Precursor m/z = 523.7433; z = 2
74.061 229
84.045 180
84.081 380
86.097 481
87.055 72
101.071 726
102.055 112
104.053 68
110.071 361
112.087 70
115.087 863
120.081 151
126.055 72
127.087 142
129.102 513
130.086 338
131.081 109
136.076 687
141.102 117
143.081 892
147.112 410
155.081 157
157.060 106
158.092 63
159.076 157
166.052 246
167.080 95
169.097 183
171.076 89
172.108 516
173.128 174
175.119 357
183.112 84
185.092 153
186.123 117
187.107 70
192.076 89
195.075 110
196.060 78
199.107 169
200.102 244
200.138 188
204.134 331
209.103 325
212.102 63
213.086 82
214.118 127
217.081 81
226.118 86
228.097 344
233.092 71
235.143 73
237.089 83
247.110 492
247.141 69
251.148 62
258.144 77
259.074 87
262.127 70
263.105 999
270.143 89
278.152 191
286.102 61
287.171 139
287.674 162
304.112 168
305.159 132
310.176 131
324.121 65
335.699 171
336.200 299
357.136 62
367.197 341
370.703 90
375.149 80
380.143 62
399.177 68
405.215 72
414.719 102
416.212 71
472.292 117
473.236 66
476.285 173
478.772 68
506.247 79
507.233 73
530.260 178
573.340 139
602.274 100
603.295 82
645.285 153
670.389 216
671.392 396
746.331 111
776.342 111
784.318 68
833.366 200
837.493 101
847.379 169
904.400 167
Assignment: AAASTD(cam)YYK - long shot, 35% or AAASTDYYK(cam) - long shot, 30%
Localization is not certain.
Neutral mass: 1045.472 Da
Peak labels for the leading candidate: 74.061 = imm(T); 84.081 = imm(K-NH3); 115.087 = a2; 129.102 = y1-H2O; 130.086 = y1-NH3; 136.076 = imm(Y); 143.081 = b2; 147.112 = y1; 186.123 = a3; 214.118 = b3; 310.176 = y2; 473.236 = y3; 645.285 = y4; 746.331 = y5; 833.366 = y6; 904.400 = y7

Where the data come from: In terms of species, the sample is from Mus musculus. Sample conditions: genotype: wild type. Protease: trypsin. Spectra from Q Exactive Plus, fragmentation method HCD.